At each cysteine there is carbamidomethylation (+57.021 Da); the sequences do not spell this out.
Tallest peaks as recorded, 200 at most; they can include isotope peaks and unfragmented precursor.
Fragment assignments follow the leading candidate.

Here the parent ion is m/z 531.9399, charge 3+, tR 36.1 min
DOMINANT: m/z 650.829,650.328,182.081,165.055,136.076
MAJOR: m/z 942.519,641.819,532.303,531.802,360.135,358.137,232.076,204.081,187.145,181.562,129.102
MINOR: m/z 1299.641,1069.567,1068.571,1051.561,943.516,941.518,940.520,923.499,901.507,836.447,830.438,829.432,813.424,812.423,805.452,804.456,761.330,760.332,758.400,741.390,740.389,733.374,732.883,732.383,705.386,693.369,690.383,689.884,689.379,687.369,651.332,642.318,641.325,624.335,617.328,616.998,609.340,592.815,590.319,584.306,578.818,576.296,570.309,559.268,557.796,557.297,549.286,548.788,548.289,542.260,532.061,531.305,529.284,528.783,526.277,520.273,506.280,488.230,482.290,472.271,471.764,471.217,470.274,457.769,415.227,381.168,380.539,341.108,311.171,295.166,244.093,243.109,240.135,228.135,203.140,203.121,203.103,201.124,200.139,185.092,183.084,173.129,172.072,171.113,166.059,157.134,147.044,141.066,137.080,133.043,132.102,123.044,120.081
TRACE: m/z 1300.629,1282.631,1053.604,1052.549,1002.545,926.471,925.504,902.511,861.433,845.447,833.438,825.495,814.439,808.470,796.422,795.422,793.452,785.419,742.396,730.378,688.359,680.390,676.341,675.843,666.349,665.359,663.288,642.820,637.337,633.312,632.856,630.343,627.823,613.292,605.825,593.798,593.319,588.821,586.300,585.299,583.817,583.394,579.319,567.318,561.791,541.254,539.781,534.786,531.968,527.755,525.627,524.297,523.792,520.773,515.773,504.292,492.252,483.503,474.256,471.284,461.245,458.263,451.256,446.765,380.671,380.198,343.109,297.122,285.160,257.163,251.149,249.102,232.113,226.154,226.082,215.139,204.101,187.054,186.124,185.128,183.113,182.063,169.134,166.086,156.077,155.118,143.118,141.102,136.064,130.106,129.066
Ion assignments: 182.081 = y1 +Y | 295.166 = y2 +I | 232.076 = b2 +CA | 360.135 = b3 +Q | 488.230 = b4 +K | 559.268 = b5 +A | 687.369 = b6 +K | 758.400 = b7 +A | 829.432 = b8 +A | 942.519 = b9 +L | 471.764 = b9²⁺ | 528.783 = b10²⁺ +N | 557.297 = b11²⁺ +G | 592.815 = b12²⁺ +A | 1299.641 = b13 +D | 650.328 = b13²⁺ | 343.109 = b3-NH3 | 541.254 = b5-H2O | 740.389 = b7-H2O | 520.273 = b10-NH3²⁺ | 548.289 = b11-H2O²⁺ | 548.788 = b11-NH3²⁺ | 584.306 = b12-NH3²⁺ | 1282.631 = b13-NH3 | 641.325 = b13-H2O²⁺ | 641.819 = b13-NH3²⁺ | 133.043 = a1 | 204.081 = a2 | 129.066 = GA internal | 157.134 = AL-CO internal | 172.072 = NG internal | 185.128 = AL internal | 200.139 = KA internal | 228.135 = LN internal | 243.109 = NGA internal | 244.093 = GAD internal | 257.163 = QK internal | 358.137 = NGAD internal | 136.076 = imm. Y | 137.080 = imm. Y isotope | 183.084 = y1 isotope | 520.773 = b10-NH3²⁺ isotope | 529.284 = b10²⁺ isotope | 549.286 = b11-NH3²⁺ isotope | 557.796 = b11²⁺ isotope | 593.319 = b12²⁺ isotope | 642.318 = b13-NH3²⁺ isotope | 642.820 = b13-NH3²⁺ 2nd isotope | 650.829 = b13²⁺ isotope | 651.332 = b13²⁺ 2nd isotope | 830.438 = b8 isotope | 943.516 = b9 isotope
Best match: CAQKAKAALNGADIY
Probability: 0.99
Modified residues: only the fixed ones; Formula: C68H112N20O22S; Calculated monoisotopic mass: 1592.7981 Da; Error: -0.1 ppm; Matched intensity: 47%; Cleavages seen: 13 of 14; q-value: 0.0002; Protein: Heterogeneous nuclear ribonucleoprotein L-like (HNRNPLL, Q8WVV9); Position in protein: 217-231; Organism: Homo sapiens; Neutral mass: 1592.798 Da; Stretches of unproven order: C1-A2

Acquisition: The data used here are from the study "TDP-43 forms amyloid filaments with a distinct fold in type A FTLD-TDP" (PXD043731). Derived from Homo sapiens. Proteins were digested with chymotrypsin. Instrument used: Orbitrap Eclipse. Fragmentation used: HCD.